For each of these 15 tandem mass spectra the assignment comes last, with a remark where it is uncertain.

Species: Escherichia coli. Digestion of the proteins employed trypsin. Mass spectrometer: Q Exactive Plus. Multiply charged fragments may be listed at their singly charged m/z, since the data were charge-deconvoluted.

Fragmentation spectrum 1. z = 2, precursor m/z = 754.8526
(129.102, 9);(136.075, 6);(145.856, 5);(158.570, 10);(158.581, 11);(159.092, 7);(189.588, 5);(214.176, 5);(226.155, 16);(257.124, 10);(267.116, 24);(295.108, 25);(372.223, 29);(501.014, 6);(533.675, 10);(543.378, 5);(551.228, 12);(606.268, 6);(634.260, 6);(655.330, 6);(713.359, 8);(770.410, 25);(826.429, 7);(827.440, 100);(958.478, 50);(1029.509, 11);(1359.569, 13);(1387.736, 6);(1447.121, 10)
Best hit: YMANAMGPEGVRVN [0.90]
Peak annotations:
136.075 → imm Y
257.124 → internal-ANA
267.116 → a2
295.108 → b2
551.228 → b5
770.410 → y7
827.440 → y8
958.478 → y9
1029.509 → y10

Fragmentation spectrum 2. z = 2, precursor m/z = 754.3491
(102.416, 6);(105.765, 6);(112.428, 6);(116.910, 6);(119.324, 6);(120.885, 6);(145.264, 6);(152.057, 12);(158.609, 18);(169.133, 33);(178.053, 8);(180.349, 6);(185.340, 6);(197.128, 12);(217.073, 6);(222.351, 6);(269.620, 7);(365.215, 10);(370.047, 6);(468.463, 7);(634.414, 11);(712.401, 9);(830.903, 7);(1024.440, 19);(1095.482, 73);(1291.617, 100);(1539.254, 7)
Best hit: ESPVADDTAEQFAK [0.55]
Peak annotations:
169.133 → internal-PV-CO
197.128 → internal-PV
365.215 → y3
1024.440 → y9
1095.482 → y10
1291.617 → y12

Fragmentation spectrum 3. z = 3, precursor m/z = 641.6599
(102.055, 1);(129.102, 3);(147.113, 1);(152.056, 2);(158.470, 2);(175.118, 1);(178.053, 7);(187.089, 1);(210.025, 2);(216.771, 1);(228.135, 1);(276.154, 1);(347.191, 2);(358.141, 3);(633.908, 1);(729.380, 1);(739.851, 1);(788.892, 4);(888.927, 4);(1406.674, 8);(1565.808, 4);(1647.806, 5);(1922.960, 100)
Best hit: M(ox)LD(-h2o)PNLLRNEPDAVAEK [0.35]
Peak annotations:
102.055 → imm E
129.102 → y1-H2O
147.113 → y1
276.154 → y2
347.191 → y3
358.141 → b3
729.380 → y7
788.892 → b14 2+
888.927 → b16 2+
1406.674 → b12
1565.808 → y14
1647.806 → b15
1922.960 → precursor

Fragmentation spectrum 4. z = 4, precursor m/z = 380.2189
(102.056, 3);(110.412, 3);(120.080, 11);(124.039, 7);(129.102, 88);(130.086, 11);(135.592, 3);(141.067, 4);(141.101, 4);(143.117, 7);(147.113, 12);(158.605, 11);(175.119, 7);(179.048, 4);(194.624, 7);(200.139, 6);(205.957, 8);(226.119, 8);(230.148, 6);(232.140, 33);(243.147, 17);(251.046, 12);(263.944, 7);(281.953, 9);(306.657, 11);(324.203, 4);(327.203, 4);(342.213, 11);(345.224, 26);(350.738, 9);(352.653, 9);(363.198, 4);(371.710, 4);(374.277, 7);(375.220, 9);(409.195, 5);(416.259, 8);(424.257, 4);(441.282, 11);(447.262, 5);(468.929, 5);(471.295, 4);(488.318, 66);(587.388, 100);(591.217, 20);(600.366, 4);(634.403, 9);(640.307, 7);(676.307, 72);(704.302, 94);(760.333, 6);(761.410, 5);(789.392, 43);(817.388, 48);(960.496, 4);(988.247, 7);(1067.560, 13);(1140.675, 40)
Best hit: LGM(ox)DRDIIVNKVK at M+1 [0.99]
Peak annotations:
129.102 → y1-H2O
130.086 → y1-NH3
143.117 → a2
147.113 → y1
327.203 → internal-IVN
342.213 → internal-VNK
350.738 → y6 2+
352.653 → b6 2+
374.277 → y3
409.195 → b7 2+
441.282 → internal-VNKV
471.295 → y4-NH3
488.318 → y4
587.388 → y5
600.366 → y10 2+
640.307 → b6-CH4SO
676.307 → a6
704.302 → b6
789.392 → a7
817.388 → b7

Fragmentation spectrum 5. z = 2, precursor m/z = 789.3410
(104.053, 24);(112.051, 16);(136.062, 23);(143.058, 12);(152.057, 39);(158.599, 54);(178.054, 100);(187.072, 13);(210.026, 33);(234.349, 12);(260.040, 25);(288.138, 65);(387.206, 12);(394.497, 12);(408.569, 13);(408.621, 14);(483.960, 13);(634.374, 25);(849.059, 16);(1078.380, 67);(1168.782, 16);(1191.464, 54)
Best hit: GVMVLDDEDRENEG [0.60]
Peak annotations:
104.053 → imm M
187.072 → y2-H2O
288.138 → b3
387.206 → b4
1078.380 → y9
1191.464 → y10

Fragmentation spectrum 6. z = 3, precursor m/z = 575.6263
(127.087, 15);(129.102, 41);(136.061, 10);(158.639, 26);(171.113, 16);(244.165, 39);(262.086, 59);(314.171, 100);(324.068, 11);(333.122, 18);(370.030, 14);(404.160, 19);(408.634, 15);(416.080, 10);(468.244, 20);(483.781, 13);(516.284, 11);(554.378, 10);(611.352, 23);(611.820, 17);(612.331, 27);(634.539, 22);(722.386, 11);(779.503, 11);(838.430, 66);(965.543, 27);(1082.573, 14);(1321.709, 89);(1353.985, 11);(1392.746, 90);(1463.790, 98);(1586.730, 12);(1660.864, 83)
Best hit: GGM(ox)AAVEQPEKPAAQPK [0.90]
Peak annotations:
129.102 → y1-H2O
171.113 → internal-AV
244.165 → y2
262.086 → b3
333.122 → b4
404.160 → b5
611.352 → y6
611.820 → y11 2+
965.543 → y9
1321.709 → y12
1392.746 → y13
1463.790 → y14

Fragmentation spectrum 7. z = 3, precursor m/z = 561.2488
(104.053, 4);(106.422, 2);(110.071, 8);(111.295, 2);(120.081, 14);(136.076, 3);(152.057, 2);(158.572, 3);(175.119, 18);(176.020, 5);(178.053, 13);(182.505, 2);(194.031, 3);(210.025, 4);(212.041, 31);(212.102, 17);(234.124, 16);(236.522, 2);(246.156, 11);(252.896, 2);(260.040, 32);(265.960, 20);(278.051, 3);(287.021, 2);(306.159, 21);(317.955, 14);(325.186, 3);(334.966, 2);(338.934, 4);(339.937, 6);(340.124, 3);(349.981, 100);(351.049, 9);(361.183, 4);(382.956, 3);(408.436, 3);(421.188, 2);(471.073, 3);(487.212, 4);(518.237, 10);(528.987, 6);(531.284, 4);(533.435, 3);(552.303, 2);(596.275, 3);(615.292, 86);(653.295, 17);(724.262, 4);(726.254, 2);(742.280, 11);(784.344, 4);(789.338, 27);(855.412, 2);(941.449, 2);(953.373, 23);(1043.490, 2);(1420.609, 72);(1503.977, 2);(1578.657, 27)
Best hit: HSDPMSSPN(deam)IPPDMR [0.85]; NFDNMREDEGLADR [0.05]
Peak annotations (first sequence):
104.053 → imm M
110.071 → imm H
175.119 → y1
306.159 → y2
340.124 → b3
421.188 → y3
518.237 → y4
615.292 → y5
724.262 → b7-H2O
742.280 → b7

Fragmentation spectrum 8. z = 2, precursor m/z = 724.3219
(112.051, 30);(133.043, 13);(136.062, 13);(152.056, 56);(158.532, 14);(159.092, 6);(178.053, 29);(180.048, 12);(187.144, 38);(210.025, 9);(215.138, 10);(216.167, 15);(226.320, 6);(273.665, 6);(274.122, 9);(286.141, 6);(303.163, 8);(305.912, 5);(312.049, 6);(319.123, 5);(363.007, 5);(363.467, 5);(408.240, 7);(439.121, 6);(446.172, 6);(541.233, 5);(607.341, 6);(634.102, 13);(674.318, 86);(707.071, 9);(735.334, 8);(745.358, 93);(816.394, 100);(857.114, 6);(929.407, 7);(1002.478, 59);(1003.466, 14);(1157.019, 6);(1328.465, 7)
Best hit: GDLC(cam)WAAGDQQAR [0.90]
Peak annotations:
133.043 → imm C(cam)
159.092 → imm W
274.122 → internal-LC(cam)
286.141 → b3
446.172 → b4
674.318 → y6
745.358 → y7
816.394 → y8
1002.478 → y9

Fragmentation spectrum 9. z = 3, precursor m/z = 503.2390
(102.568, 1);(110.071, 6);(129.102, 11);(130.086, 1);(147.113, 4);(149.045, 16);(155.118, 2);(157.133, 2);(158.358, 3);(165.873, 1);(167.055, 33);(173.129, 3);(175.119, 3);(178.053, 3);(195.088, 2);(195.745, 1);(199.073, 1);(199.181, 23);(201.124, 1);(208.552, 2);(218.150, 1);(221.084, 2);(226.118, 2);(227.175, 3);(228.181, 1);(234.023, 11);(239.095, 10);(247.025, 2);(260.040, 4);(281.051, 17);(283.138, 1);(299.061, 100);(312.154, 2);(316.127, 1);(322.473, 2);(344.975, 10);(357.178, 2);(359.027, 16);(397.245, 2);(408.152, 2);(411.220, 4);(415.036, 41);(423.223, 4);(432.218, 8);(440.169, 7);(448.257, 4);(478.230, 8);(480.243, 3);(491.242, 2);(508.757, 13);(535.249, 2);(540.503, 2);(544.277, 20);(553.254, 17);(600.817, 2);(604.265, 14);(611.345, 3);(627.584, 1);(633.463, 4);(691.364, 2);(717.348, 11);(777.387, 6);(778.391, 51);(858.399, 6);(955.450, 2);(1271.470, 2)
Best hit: GHGMGIPSC(cam)SIYTK [0.90]
Peak annotations:
110.071 → imm H
129.102 → y1-H2O
130.086 → y1-NH3
147.113 → y1
195.088 → b2
411.220 → y3
440.169 → b5
478.230 → y8 2+
553.254 → b6
858.399 → y7
955.450 → y8

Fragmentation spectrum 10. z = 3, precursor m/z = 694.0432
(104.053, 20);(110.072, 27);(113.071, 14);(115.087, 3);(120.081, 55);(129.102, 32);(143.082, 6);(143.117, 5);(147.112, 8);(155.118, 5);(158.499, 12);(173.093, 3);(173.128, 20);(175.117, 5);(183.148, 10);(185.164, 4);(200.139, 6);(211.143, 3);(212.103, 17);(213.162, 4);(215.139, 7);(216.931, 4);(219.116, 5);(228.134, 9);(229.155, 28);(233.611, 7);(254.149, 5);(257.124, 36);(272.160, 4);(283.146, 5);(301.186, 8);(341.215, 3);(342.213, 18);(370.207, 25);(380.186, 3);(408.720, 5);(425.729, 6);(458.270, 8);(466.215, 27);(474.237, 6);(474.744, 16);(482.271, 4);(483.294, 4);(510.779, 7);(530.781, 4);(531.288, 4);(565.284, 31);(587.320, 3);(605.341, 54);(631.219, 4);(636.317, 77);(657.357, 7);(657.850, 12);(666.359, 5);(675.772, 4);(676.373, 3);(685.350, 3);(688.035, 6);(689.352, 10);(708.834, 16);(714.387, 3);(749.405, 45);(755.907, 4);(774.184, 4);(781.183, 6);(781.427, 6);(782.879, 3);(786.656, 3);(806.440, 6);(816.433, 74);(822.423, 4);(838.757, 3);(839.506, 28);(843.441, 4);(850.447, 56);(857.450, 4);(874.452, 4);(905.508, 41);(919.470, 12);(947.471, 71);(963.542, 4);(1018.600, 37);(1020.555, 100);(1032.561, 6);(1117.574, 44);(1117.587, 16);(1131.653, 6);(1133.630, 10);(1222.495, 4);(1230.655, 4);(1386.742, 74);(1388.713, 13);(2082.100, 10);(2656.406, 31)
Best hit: RSTIFPNMIGLTIAVHN(-nh3)GR [0.70]
Peak annotations:
104.053 → imm M
110.072 → imm H
120.081 → imm F
175.117 → y1
212.103 → internal-PN
215.139 → internal-TI
233.611 → y4 2+
254.149 → internal-GLT-H2O
272.160 → internal-GLT
283.146 → y5 2+
408.720 → b7 2+
425.729 → y8 2+
458.270 → b4
466.215 → y4
474.237 → b8 2+
482.271 → y9 2+
510.779 → y10 2+
530.781 → b9 2+
565.284 → y5
587.320 → b5-H2O
605.341 → b5
636.317 → y6
657.357 → b12-H2O 2+
657.850 → b12-NH3 2+
666.359 → b12 2+
688.035 → precursor-H2O 3+
714.387 → b13-NH3 2+
749.405 → y7
816.433 → b7
850.447 → y8
947.471 → b8
963.542 → y9
1020.555 → y10
1117.587 → b10
1133.630 → y11
1230.655 → b11

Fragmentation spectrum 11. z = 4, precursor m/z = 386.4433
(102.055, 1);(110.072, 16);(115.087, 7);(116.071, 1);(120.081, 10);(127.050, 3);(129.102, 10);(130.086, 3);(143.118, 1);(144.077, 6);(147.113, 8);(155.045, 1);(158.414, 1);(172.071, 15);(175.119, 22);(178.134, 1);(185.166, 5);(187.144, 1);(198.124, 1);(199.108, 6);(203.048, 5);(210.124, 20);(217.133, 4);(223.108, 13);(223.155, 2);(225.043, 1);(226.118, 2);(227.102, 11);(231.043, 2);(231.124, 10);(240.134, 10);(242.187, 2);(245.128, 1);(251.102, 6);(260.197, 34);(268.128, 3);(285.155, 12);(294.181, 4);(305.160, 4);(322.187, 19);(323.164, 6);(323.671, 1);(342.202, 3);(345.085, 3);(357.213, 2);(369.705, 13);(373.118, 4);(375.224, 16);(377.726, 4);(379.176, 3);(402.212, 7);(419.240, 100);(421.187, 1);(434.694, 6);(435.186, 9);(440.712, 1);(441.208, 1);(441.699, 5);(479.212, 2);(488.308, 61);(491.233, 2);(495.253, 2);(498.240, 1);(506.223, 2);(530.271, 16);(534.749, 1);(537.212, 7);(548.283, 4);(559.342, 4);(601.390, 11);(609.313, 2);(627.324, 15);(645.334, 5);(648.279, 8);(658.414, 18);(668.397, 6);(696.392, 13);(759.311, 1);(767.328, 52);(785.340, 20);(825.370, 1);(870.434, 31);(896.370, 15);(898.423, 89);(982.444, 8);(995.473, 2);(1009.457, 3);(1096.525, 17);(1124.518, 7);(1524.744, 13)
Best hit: M(ox)E(-h2o)NFKHLPEPFR [0.85]
Peak annotations:
102.055 → imm E
110.072 → imm H
120.081 → imm F
175.119 → y1
199.108 → internal-PE-CO
210.124 → y3 2+
217.133 → internal-PF-CO
227.102 → internal-PE
245.128 → internal-PF
305.160 → y2-NH3
322.187 → y2
373.118 → b3
402.212 → y3-NH3
419.240 → y3
440.712 → b7-H2O 2+
498.240 → b8 2+
530.271 → y4-H2O
548.283 → y4
627.324 → y5-H2O
645.334 → y5
648.279 → b5
767.328 → b6-H2O
785.340 → b6
870.434 → a7
898.423 → b7
995.473 → b8
1096.525 → a9
1124.518 → b9

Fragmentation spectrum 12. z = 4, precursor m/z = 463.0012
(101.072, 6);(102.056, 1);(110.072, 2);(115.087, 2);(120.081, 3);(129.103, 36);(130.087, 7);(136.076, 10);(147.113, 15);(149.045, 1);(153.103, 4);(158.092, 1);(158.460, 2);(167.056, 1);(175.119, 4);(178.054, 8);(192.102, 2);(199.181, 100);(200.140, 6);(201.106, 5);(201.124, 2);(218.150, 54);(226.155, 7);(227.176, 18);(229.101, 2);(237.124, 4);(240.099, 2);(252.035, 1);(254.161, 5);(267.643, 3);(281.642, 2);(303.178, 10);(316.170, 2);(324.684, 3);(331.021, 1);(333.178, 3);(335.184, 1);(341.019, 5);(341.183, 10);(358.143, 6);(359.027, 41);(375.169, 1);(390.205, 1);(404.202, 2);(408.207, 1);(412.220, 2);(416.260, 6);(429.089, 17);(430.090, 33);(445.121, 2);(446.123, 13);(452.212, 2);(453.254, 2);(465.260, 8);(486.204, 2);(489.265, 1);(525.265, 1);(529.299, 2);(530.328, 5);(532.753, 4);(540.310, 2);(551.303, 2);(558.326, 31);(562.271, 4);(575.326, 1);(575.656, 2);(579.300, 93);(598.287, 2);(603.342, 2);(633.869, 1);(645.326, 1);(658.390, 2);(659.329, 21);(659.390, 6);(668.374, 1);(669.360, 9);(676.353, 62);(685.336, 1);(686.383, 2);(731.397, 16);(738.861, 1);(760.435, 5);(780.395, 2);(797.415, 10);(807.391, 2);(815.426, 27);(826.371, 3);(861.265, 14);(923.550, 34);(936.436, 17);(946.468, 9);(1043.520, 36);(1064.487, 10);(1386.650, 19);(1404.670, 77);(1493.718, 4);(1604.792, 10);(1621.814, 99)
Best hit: LIPRGPGNPMEQPKDAK at M+1 [0.99]
Peak annotations:
101.072 → imm Q
102.056 → imm E
129.103 → y1-H2O
130.087 → y1-NH3
147.113 → y1
199.181 → a2
200.140 → y2-H2O
201.124 → y2-NH3
218.150 → y2
227.176 → b2
333.178 → y3
335.184 → y6-NH3 2+
341.183 → internal-PKD
358.143 → internal-PME
412.220 → internal-PKDA
465.260 → internal-PRGPG
486.204 → internal-PMEQ
540.310 → y5-H2O
558.326 → y5
579.300 → internal-PRGPGN
668.374 → y6-H2O
669.360 → y6-NH3
686.383 → y6
797.415 → y7-H2O
815.426 → y7
946.468 → y8
1043.520 → y9
1604.792 → y15-NH3
1621.814 → y15

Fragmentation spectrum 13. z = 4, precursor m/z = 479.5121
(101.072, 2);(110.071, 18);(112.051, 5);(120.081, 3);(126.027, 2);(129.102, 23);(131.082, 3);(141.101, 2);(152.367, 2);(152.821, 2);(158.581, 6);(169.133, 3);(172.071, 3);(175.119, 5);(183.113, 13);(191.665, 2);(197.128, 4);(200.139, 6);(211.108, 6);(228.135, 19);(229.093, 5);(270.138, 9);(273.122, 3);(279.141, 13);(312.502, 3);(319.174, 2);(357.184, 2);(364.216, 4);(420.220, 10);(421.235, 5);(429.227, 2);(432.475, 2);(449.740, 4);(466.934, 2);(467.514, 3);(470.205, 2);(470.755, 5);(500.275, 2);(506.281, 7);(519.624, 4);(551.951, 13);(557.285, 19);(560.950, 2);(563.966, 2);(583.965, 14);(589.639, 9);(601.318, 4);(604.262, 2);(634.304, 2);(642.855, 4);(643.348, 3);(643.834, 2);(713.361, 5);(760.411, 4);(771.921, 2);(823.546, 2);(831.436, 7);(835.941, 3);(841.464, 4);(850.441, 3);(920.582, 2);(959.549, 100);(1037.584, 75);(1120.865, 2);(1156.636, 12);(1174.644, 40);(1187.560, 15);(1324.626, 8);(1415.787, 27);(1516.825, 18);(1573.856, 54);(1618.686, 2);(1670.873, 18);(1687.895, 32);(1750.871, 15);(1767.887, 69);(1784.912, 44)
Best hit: LNNGTLQHPVKGVHTGSR [0.99]
Peak annotations:
101.072 → imm Q
110.071 → imm H
169.133 → internal-PV-CO
172.071 → internal-NG
175.119 → y1
197.128 → internal-PV
200.139 → a2
211.108 → b2-NH3
228.135 → b2
229.093 → internal-NN
270.138 → y5-H2O 2+
273.122 → internal-NGT
279.141 → y5 2+
319.174 → y3
357.184 → y7 2+
420.220 → y4
421.235 → y8 2+
506.281 → y14 3+
557.285 → y5
601.318 → y17 3+
642.855 → y12-H2O 2+
643.348 → y12-NH3 2+
713.361 → y7
835.941 → y16-NH3 2+
841.464 → y8
1037.584 → y10
1156.636 → y11-H2O
1174.644 → y11
1415.787 → y13
1516.825 → y14
1573.856 → y15
1670.873 → y16-NH3
1687.895 → y16
1784.912 → y17-NH3

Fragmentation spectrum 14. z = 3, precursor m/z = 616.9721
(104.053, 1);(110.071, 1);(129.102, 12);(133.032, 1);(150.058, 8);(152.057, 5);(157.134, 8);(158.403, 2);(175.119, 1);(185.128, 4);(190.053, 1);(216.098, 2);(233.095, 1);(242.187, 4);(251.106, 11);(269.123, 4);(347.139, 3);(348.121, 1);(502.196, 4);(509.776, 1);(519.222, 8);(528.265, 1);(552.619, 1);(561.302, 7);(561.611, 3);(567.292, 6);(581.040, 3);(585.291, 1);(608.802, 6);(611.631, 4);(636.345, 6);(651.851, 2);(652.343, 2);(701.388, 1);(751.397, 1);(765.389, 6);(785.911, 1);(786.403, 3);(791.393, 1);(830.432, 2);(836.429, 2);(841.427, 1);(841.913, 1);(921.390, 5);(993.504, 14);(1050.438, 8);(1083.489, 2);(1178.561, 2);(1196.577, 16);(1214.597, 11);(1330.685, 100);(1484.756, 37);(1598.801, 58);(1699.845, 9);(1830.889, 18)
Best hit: APRPVDEPRTPNPGNTM [0.90]
Peak annotations:
104.053 → imm M
150.058 → y1
216.098 → internal-NT
233.095 → y2-H2O
251.106 → y2
269.123 → internal-NPG
347.139 → y3-H2O
348.121 → y3-NH3
502.196 → y5-NH3
509.776 → b9 2+
519.222 → y5
636.345 → b6
765.389 → b7
791.393 → b15-NH3 2+
841.427 → b16-H2O 2+
841.913 → b16-NH3 2+
1330.685 → b12
1484.756 → b14
1598.801 → b15
1699.845 → b16

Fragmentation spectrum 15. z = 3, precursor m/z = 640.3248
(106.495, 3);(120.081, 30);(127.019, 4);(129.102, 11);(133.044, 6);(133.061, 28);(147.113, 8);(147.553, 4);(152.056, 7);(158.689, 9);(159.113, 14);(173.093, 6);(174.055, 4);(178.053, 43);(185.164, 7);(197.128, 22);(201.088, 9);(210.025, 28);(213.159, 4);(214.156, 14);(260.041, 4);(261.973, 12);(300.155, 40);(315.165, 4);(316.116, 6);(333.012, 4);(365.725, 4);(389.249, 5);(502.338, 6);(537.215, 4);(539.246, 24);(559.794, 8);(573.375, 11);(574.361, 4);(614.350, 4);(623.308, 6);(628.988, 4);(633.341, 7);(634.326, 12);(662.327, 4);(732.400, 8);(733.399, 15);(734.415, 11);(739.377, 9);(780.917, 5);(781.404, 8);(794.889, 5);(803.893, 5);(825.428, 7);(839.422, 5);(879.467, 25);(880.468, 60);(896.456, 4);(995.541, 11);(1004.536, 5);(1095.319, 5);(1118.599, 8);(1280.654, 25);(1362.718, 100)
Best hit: QLAEDPFNNW(diox)VALNKK [0.85]
Peak annotations:
120.081 → imm F
129.102 → y1-H2O
147.113 → y1
214.156 → a2
316.116 → internal-AED
389.249 → y3
502.338 → y4
539.246 → b5-H2O
559.794 → y9 2+
573.375 → y5
633.341 → y10 2+
634.326 → precursor-H2O 3+
739.377 → y12 2+
794.889 → y13-H2O 2+
803.893 → y13 2+
839.422 → y14 2+
1004.536 → y8
1118.599 → y9
1362.718 → y11